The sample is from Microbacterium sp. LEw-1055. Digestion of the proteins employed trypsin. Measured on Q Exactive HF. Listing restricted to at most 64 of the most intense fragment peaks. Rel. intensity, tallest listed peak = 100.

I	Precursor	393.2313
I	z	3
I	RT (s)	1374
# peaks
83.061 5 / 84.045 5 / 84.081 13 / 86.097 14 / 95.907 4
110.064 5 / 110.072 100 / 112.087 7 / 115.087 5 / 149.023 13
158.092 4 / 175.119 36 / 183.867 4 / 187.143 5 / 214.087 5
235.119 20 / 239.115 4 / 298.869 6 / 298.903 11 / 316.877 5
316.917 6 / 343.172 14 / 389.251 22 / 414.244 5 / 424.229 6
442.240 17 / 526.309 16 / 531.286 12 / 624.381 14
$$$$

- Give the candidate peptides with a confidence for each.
  * EGRVPLHTLR 99%

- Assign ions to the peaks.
  110.072	imm H
175.119	y1
389.251	y3
442.240	b4
526.309	y4
86.097	imm L/I
343.172	b3
112.087	imm R-NH3
424.229	b4-H2O
414.244	a4
84.045	imm E-H2O
239.115	internal HT
158.092	y1-NH3

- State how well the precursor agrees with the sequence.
  Theoretical m/z = 393.2315, thus error = -0.6 ppm.

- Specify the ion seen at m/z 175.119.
  Identity of m/z 175.119: y1 - the last residue (R), charge 1+.

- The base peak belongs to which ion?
  At m/z 110.072 the ion is imm H, which denotes the immonium ion of histidine.

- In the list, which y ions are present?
  y1, y3 and y4.